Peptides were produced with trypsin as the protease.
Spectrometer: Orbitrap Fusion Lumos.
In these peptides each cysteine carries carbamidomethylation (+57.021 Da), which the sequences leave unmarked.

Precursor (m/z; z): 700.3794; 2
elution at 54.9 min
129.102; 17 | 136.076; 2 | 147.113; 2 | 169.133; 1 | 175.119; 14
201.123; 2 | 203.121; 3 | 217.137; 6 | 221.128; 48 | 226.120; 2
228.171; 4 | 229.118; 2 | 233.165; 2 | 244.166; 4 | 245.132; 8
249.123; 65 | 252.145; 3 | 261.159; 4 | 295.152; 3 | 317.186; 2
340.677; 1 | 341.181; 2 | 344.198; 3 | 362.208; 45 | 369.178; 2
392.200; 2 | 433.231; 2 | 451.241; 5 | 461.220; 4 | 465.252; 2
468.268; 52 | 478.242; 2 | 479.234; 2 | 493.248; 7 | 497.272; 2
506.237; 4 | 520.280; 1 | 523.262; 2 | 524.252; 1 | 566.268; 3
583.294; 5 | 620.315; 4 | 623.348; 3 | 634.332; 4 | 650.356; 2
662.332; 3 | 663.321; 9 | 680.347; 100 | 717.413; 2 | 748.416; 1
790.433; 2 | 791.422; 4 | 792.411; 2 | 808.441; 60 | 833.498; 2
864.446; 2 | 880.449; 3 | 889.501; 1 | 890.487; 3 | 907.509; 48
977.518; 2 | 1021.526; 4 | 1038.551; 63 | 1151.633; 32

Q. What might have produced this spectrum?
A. TFIMVKPDGVHR
Match confidence: 99%

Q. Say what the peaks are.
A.
mz,ion
680.35,y6+
249.12,b2+
1038.55,y9+
808.44,y7+
468.27,y4+
221.13,a2+
907.51,y8+
362.21,b3+
1151.63,y10+
175.12,y1+
663.32,y6-NH3+
245.13,internal IM
493.25,b4+
217.14,internal IM-CO
451.24,y4-NH3+
583.29,y5+
228.17,internal VK
791.42,y7-NH3+
261.16,internal FI
506.24,internal PDGVH
1021.53,y9-NH3+
295.15,y2-NH3+
344.20,b3-H2O+
890.49,y8-NH3+
566.27,y5-NH3+
662.33,y6-H2O+
465.25,a4+
392.20,internal FIM
341.18,internal KPD
233.17,internal FI-CO
790.43,y7-H2O+
369.18,internal PDGV
889.50,y8-H2O+
340.68,y6++

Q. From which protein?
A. Nucleoside diphosphate kinase (g.6984, A0A1B6FKS2, Cuerna arida), residues 24 to 35.